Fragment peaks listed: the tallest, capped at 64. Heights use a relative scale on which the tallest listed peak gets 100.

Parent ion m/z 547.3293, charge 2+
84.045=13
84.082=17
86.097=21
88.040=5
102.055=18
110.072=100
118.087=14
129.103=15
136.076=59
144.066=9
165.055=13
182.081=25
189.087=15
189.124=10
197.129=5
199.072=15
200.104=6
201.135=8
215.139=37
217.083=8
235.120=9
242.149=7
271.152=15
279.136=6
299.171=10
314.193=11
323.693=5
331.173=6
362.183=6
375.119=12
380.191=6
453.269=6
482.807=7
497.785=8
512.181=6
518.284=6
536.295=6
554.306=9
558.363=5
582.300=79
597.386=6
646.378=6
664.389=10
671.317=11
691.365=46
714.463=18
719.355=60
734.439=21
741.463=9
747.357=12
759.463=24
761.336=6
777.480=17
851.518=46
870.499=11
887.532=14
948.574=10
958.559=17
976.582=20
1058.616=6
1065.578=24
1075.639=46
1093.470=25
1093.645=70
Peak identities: Imm-E-H2O = 84.045, Imm-K-NH3 = 84.082, Imm-L/I = 86.097, a1 = 102.055, Imm-H = 110.072, y1 = 118.087, y2 = 189.124, a2 = 215.139, y3-H2O = 299.171, b5-H2O^2 = 323.693, b3-H2O = 362.183, b3 = 380.191, b7^2 = 453.269, y8^2 = 482.807, b4-H2O = 518.284, b4 = 536.295, y5 = 558.363, b5-H2O = 646.378, b5 = 664.389, y6 = 714.463, b6-H2O = 759.463, b6 = 777.480, y7 = 851.518, b7-H2O = 887.532, a8 = 948.574, b8-H2O = 958.559, b8 = 976.582, prec = 1093.645
Sequence: EIHRKLQAV (near certain)
Precursor error: +3.4 ppm; Intensity explained: 46%; Organism: Homo sapiens; Observed mass: 1092.644 Da; Residues whose order the peaks leave open: none

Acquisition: Sample species: Homo sapiens. The sample: extract: MHC class I immunoprecipitated peptides. The peptides were analyzed without enzymatic digestion. Data were collected on orbitrap.